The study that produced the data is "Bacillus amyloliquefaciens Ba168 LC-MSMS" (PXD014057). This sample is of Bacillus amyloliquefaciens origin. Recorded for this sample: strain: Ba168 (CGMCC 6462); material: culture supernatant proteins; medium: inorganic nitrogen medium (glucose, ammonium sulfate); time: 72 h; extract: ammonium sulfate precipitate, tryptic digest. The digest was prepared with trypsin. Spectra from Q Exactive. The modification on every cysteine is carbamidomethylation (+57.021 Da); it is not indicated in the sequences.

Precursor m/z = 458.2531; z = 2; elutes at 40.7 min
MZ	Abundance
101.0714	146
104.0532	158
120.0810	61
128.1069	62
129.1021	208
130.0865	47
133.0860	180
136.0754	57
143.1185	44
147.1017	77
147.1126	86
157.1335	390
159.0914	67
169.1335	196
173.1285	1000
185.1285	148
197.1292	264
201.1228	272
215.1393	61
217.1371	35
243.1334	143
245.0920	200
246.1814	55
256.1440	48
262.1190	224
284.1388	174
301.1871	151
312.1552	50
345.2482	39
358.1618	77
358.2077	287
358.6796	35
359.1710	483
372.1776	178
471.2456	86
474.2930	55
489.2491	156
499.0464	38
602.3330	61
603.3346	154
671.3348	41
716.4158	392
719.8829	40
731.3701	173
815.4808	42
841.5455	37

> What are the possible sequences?
ALEIMGPGK, near certain

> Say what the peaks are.
m/z 104.0532: imm M
m/z 129.1021: y1-H2O
m/z 130.0865: y1-NH3
m/z 147.1126: y1
m/z 157.1335: a2
m/z 185.1285: b2
m/z 301.1871: y3
m/z 358.2077: y4
m/z 489.2491: y5
m/z 602.3330: y6
m/z 731.3701: y7

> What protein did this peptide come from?
SrfAC (A0A1J0F5W1), residues 740 to 748 (shared; other genes: 2).

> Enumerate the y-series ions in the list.
y1, y3, y4, y5, y6 and y7.